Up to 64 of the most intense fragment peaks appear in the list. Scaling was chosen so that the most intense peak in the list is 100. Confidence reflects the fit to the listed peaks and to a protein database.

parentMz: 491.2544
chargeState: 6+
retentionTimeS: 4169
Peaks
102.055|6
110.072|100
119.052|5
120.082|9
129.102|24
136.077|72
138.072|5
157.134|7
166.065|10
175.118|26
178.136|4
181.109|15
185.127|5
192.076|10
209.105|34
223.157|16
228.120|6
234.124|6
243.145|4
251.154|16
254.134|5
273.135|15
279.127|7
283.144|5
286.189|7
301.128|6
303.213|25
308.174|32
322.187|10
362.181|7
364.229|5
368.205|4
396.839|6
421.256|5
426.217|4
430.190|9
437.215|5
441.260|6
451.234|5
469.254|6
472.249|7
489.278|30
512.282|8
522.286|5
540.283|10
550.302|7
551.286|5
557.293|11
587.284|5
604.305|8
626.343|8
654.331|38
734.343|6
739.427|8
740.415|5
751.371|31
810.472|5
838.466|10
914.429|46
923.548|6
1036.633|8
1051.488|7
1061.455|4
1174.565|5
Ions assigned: 175.118 -> y1 +R, 303.213 -> y2 +K, 489.278 -> y4 +GE, 604.305 -> y5 +D, 751.371 -> y6 +F, 914.429 -> y7 +Y, 1051.488 -> y8 +H, 308.174 -> b3 +VAH, 421.256 -> b4 +I, 550.302 -> b5 +E, 286.189 -> y2-NH3, 472.249 -> y4-NH3, 587.284 -> y5-NH3, 734.343 -> y6-NH3, 157.134 -> int IA-CO, 185.127 -> int IA, 273.135 -> int HY-CO, 301.128 -> int HY, 322.187 -> int AHI, 368.205 -> int PNR, 430.190 -> int DGEK, 469.254 -> int PNRT, 654.331 -> int PNRTAN, 102.055 -> imm(E), 110.072 -> imm(H), 120.082 -> imm(F), 136.077 -> imm(Y)
Candidate: VAHIEYDPNRTANIALLHYFDGEKR
Est. probability: 0.90
Modifications: none
Calculated mass: 2941.4835 Da
Precursor mass error: -0.3 ppm
Share of listed intensity explained: 63%
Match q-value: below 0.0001
Organism: Corynebacterium glutamicum
Precursor neutral mass: 2941.483 Da

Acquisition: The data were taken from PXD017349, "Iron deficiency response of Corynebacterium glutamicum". The origin of the sample is Corynebacterium glutamicum ATCC 13032. Experimental condition: strain: ATCC 13032; genotype: wild type; material: cells; medium: glucose minimal medium; time: late exponential phase; treatment: regular iron; dose: 36 µM iron. enzyme=trypsin. The data come from TripleTOF 6600.